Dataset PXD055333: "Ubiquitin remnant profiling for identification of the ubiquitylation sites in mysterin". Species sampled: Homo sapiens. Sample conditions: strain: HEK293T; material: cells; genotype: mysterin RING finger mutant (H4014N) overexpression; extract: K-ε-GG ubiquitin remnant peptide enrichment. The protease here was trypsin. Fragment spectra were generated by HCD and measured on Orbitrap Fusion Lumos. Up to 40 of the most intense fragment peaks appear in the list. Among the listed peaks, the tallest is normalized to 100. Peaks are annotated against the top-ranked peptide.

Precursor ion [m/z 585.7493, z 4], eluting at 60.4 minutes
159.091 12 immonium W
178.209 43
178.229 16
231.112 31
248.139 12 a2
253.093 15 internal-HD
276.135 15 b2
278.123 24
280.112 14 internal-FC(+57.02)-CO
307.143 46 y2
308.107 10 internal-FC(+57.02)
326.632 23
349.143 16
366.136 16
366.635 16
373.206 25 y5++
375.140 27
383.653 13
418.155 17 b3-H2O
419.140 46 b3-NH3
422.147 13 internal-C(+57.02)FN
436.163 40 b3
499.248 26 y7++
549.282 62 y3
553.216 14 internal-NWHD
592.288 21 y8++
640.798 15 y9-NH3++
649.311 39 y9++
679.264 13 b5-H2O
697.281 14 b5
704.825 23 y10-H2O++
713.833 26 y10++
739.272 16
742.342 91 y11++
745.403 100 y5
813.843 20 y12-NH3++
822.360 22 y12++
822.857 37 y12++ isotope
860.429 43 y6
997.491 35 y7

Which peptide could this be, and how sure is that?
{"QFC(+57.02)FNC(+57.02)GENWHDPVK(+114.04)C(+57.02)K": 0.95}

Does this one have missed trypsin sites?
Zero.

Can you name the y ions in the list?
y2, y3, y5, y6, y7, y8, y9, y10, y11 and y12.